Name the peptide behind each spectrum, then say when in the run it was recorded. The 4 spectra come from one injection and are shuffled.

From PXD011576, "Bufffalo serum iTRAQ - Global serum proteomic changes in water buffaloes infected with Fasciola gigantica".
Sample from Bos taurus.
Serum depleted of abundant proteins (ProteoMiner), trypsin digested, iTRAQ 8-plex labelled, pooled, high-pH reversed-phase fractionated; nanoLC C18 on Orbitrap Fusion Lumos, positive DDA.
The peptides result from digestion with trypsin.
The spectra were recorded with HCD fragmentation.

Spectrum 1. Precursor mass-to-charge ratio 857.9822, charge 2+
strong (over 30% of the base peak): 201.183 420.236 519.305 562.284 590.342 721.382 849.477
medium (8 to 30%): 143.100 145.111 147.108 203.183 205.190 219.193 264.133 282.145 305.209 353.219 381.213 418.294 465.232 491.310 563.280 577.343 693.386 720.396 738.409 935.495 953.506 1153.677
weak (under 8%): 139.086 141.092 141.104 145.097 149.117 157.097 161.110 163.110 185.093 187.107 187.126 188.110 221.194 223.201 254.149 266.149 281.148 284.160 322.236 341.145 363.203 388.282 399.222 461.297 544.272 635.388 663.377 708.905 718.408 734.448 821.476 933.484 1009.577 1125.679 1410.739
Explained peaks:
internal-PS-28: 157.097
internal-PS: 185.093
internal-SV: 187.107
internal-PPS-18: 264.133
internal-PSV-18: 266.149
y2: 281.148
internal-PPS: 282.145
internal-PSV: 284.160
tag ion: 305.209
internal-PPSV: 381.213
b1: 420.236
y4: 465.232
a2: 491.310
b2: 519.305
y5-18: 544.272
y5: 562.284
b5^2: 577.343
b3: 590.342
a4: 693.386
b8-18^2: 708.905
b4: 721.382
internal-VAMK(itraq8): 734.448
a5: 1125.679
b5: 1153.677
Match: (itraq8)-DVAMK(itraq8)PPSVY [very high, 99%]
RT (min): 39.1

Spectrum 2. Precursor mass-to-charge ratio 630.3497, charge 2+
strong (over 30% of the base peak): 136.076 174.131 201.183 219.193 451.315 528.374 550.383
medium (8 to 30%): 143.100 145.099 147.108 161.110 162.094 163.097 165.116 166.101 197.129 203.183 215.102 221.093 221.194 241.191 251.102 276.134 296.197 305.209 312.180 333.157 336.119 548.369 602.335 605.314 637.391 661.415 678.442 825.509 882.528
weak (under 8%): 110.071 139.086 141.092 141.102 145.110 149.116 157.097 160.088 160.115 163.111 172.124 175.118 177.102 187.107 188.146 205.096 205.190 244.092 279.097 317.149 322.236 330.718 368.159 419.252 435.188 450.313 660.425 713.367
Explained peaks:
Imm-Y: 136.076
a2: 187.107
b2: 215.102
tag ion: 305.209
internal-GFQ: 333.157
internal-DYG: 336.119
internal-YGF: 368.159
b4: 435.188
y1: 451.315
y2: 550.383
y3-17: 661.415
y3: 678.442
y4: 825.509
y5: 882.528
Match: VDYGFQVK(itraq8) [very high, 99%]
RT (min): 37.0

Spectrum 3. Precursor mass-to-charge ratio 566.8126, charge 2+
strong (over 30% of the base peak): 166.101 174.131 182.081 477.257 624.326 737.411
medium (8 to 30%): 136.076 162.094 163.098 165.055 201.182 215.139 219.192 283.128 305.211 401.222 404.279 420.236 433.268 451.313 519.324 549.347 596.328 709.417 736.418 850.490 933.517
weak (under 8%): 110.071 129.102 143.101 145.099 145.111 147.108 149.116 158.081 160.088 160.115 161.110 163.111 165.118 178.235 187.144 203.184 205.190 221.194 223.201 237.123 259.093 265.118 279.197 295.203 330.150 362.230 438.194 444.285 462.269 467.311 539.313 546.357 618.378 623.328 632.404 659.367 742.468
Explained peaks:
Imm-Y: 136.076
y1: 182.081
internal-IT-28: 187.144
internal-IT: 215.139
y2-18: 265.118
y2: 283.128
tag ion: 305.211
b1: 362.230
b2: 477.257
a3: 596.328
b3: 624.326
a4: 709.417
b4: 737.411
b5: 850.490
b6-18: 933.517
Match: (itraq8)-GDFIITY [very high, 98%]
RT (min): 55.9

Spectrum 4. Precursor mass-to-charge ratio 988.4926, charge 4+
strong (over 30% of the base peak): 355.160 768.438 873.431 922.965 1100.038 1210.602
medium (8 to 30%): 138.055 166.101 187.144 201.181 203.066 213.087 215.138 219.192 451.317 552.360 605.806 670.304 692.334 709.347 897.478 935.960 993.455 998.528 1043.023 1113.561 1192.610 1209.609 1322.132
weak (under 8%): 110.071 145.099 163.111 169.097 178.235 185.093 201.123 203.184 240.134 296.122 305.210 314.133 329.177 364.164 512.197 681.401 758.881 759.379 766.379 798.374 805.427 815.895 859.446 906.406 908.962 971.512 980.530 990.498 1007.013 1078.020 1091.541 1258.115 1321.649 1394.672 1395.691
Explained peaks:
Imm-H: 110.071
internal-PA: 169.097
internal-PD-28: 185.093
a2: 187.144
internal-LS: 201.123
internal-SD: 203.066
internal-PD: 213.087
b2: 215.138
internal-PAA: 240.134
internal-PDT-18: 296.122
tag ion: 305.210
internal-PDT: 314.133
b3: 329.177
internal-PAAD: 355.160
y1: 451.317
y2: 552.360
y8^2: 605.806
y3: 681.401
b6: 692.334
y4: 768.438
b7: 805.427
b16^2: 873.431
y5: 897.478
b17^2: 922.965
y6-18: 980.530
b9: 990.498
y6: 998.528
b19^2: 1007.013
b21-17^2: 1091.541
b21^2: 1100.038
y7: 1113.561
y8-18: 1192.610
y8: 1210.602
b25^2: 1321.649
Match: TLNPEHLGQGGVQREEVPAADLSDQVPDTESETK(itraq8) [very high, 99%]
RT (min): 47.3